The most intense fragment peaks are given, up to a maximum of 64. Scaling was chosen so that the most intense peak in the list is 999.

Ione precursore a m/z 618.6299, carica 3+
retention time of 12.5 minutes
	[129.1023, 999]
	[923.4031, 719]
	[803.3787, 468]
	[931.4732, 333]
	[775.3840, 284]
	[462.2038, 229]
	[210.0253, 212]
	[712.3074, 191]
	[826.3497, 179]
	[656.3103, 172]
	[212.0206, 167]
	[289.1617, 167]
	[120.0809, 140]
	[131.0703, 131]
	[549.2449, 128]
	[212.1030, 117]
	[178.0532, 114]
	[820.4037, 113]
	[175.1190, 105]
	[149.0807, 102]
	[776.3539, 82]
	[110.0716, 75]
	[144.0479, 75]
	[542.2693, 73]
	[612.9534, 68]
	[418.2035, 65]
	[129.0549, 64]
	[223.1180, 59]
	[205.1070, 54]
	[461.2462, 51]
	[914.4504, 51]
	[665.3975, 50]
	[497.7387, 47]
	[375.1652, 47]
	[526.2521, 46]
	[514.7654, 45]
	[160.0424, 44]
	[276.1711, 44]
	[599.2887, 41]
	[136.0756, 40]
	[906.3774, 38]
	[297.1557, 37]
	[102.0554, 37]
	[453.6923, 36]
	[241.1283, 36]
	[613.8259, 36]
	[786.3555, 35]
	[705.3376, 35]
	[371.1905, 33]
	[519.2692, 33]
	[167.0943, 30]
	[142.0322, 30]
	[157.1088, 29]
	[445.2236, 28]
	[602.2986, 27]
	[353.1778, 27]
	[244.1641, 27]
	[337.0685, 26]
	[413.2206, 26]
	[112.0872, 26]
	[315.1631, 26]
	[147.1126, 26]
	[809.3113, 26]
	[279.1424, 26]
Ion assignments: imm(E) at 102.0554, imm(R-NH3) at 112.0872, imm(F) at 120.0809, imm(Y) at 136.0756, y1-H2O at 157.1088, y1 at 175.1190, int(PN) at 212.1030, int(FK) at 276.1711, y2 at 289.1617, int(PNY) at 375.1652, b3 at 413.2206, y3 at 418.2035, y7-NH3++ at 453.6923, y7++ at 462.2038, b9++ at 514.7654, y8++ at 526.2521, b4 at 542.2693, y4 at 549.2449, b5 at 599.2887, precursor-NH3+++ at 612.9534, b6 at 656.3103, y5 at 712.3074, a7 at 775.3840, y13-H2O++ at 776.3539, b7-NH3 at 786.3555, b7 at 803.3787, y6 at 826.3497, y7-NH3 at 906.3774, b8-NH3 at 914.4504, y7 at 923.4031, b8 at 931.4732
Peptide matches:
1) RQQEGGFKPNYMENR (prob. 0.99)
Formula: C78H120N26O25S; Monoisotopic mass: 1852.8639 Da; Error: +2.2 ppm; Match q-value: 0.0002; Protein match: Paraspeckle component 1 (Pspc1, Q8R326); Neutral mass: 1852.868 Da; Order taken from the database: R1-Q3

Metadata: Sample from Mus musculus. Sample conditions: strain: C57BL/6; material: testis lysate; treatment: anti-TSSK2 immunoprecipitation; extract: co-immunoprecipitation on Protein G beads. Protein digestion was performed with trypsin. Acquisition details: instrument Q Exactive HF, fragmentation HCD.